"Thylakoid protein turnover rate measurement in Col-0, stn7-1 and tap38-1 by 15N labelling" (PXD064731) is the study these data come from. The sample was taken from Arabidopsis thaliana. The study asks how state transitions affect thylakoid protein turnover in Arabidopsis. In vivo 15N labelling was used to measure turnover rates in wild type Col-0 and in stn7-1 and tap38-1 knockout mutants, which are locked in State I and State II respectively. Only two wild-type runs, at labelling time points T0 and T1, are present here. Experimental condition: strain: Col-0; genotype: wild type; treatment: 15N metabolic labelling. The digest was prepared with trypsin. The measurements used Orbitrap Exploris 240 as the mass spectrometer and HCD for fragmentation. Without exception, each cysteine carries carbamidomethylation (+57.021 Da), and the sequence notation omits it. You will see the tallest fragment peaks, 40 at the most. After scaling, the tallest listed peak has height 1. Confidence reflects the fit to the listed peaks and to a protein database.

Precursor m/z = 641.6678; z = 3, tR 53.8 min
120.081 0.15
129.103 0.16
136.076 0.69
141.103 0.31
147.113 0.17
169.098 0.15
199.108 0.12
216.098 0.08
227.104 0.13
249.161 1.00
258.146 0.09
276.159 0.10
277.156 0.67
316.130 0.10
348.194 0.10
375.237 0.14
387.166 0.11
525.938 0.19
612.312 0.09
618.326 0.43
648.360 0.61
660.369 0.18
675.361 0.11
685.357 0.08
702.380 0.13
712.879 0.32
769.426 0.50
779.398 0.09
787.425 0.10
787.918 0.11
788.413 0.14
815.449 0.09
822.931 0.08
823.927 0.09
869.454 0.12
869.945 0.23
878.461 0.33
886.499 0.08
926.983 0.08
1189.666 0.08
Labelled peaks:
y1-H2O: 129.103
imm Y: 136.076
internal-AP-CO: 141.103
y1: 147.113
internal-AP: 169.098
a2: 249.161
y2-H2O: 258.146
y2: 276.159
b2: 277.156
b3: 348.194
y15+++: 525.938
y6-NH3: 685.357
y6: 702.380
y15-H2O++: 779.398
y15++: 788.413
y7: 815.449
y16++: 823.927
y8: 886.499
Matches:
  LYAPESAPALALNAQIEK + an aluminium ion in place of three protons (+23.958 Da) (site open): tentative